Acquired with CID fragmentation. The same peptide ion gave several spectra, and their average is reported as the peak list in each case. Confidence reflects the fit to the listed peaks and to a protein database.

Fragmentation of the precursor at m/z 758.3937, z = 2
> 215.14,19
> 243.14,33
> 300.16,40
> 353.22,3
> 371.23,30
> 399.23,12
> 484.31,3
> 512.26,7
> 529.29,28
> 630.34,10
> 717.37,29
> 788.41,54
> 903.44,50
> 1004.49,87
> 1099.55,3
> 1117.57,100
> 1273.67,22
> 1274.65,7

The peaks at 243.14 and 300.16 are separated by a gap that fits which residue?
Between the peaks lies a gap of 57.02, matching glycine (G), for which the residue mass is 57.02.

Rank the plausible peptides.
LEGVLTDASTPWAR
Confidence: high, 99%

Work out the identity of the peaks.
529.29 y(4)+ | 630.34 y(5)+ | 717.37 y(6)+ | 788.41 y(7)+ | 903.44 y(8)+ | 1004.49 y(9)+ | 1117.57 y(10)+ | 1273.67 y(12)+ | 243.14 b(2)+ | 300.16 b(3)+ | 399.23 b(4)+ | 512.26 y(4)-NH3+ | 1099.55 y(10)-H2O+ | 215.14 a(2)+ | 371.23 a(4)+ | 1274.65 y(12)+ M+1